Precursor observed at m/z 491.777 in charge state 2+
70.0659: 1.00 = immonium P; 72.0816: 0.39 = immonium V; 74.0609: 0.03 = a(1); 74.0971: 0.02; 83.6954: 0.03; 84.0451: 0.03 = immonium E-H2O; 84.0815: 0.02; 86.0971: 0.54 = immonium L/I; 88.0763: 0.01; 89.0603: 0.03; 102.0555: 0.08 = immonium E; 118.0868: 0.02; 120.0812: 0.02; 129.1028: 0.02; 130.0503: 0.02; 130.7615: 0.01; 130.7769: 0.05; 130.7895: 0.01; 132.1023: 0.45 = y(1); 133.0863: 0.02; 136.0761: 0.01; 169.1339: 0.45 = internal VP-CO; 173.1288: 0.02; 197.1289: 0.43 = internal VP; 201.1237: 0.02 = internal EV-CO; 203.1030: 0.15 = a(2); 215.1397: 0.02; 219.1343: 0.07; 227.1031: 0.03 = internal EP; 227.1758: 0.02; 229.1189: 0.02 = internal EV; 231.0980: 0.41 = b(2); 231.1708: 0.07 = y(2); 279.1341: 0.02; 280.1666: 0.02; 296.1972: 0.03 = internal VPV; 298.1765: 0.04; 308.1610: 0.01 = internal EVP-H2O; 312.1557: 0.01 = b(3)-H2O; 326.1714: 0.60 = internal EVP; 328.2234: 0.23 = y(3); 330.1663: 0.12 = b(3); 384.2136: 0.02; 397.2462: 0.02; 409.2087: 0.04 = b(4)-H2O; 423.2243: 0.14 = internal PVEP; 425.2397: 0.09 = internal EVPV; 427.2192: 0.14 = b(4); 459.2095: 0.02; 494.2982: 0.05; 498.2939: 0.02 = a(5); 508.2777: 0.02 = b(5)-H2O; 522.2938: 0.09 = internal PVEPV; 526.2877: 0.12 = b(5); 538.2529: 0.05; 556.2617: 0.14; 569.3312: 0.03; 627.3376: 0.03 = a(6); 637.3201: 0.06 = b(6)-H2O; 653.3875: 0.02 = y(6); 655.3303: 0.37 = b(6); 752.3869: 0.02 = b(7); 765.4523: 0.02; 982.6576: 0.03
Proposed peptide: TEVPVEPVL (almost certain, 99%)
PTMs: none; Theoretical neutral mass: 981.5383 Da; Cleavages seen: 7 of 8; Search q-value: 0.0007; Source protein: Pinin (PNN, Q9H307); Position in protein: 538-546; Taxon: Homo sapiens; Measured neutral mass: 981.539 Da

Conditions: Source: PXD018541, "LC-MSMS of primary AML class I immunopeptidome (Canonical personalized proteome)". The biological material was derived from Homo sapiens. The study sought tumor-specific antigens for an anti-leukemia vaccine by deep profiling of MHC class I-presented peptides from primary acute myeloid leukemia samples of 19 patients. Immunopeptidomes were searched against personalized canonical proteomes derived from each patient's RNA sequencing. One patient sample was expanded as a xenograft tumor in immunodeficient mice. Recorded for this sample: material: leukemic blasts; clinical group: acute myeloid leukemia; extract: MHC class I peptides. The peptides under study were measured in the absence of a protease digestion step. Instrument of acquisition: Q Exactive HF.